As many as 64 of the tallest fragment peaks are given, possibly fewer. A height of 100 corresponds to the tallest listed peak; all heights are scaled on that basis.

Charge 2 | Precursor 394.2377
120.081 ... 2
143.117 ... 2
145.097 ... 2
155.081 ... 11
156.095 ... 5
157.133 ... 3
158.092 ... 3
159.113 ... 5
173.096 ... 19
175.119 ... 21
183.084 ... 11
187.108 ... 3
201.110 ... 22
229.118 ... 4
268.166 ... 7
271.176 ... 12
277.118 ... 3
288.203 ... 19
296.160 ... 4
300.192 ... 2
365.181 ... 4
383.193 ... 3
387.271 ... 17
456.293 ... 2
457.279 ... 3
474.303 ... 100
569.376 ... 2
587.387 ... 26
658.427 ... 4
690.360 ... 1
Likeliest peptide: EAISVLR
Reliability: 50%
Close rivals: EALSVLR (50%)
The I/L forms fit the peaks equally well.
Annotation under the best match: 158.09 = y1-NH3+ | 159.11 = int(SV-CO) | 175.12 = y1+ | 187.11 = int(SV) | 271.18 = y2-NH3+ | 288.20 = y2+ | 296.16 = b3-H2O+ | 300.19 = int(ISV) | 383.19 = b4-H2O+ | 387.27 = y3+ | 456.29 = y4-H2O+ | 457.28 = y4-NH3+ | 474.30 = y4+ | 569.38 = y5-H2O+ | 587.39 = y5+ | 658.43 = y6+

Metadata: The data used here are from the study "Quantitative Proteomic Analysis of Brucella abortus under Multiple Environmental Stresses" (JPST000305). Sample from Brucella abortus. Brucella abortus was exposed for 3 h to seven single stresses (serum, nutrient starvation, acid/heat/salt/osmotic, peroxide/nitric oxide, oxygen deficiency, iron limitation, polymyxin B) and a combined multi-stress, then compared with a control grown in tryptic soy broth. Label-free proteomics quantified the proteome changes, with two biological and two technical replicates per condition. enzyme=trypsin. Acquisition instrument: Q Exactive.